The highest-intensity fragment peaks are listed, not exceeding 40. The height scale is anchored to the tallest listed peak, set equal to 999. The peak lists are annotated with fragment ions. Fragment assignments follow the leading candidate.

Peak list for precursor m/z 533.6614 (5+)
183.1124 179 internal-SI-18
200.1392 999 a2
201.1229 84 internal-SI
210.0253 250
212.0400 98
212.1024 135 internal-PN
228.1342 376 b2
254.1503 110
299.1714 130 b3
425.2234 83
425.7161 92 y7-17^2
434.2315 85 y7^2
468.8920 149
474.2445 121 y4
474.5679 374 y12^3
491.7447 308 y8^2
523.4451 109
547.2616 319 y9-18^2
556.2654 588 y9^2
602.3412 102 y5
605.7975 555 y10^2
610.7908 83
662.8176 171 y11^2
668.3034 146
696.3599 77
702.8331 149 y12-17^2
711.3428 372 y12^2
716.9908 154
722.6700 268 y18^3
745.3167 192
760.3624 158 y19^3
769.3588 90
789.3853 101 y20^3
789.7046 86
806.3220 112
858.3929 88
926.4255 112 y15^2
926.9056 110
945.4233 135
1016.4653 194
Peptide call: NLASIGEKWEDPNVEDQHKNQGR
Probability: 0.99
Alternative assignments: n/a
PTMs: none | Calculated mass: 2663.2688 Da | Mass error: +0.7 ppm | Protein match: Zinc finger protein 791 (ZNF791, Q3KP31) | Protein positions: 39-61 | Measured neutral mass: 2663.271 Da | Order not fixed by the main ion series: N1-L2, G6-K8, W9-D11, Q17-H18, N20-R23

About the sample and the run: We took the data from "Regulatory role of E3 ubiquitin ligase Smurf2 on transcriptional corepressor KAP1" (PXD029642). Organism of origin: Homo sapiens. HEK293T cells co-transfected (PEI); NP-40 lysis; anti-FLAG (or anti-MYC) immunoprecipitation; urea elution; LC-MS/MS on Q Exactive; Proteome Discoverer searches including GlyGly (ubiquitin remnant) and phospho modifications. Conditions of this sample: strain: HEK293T; material: cells; genotype: FLAG-KAP1 overexpression. Peptides were produced with trypsin as the protease. Acquired on Q Exactive with HCD.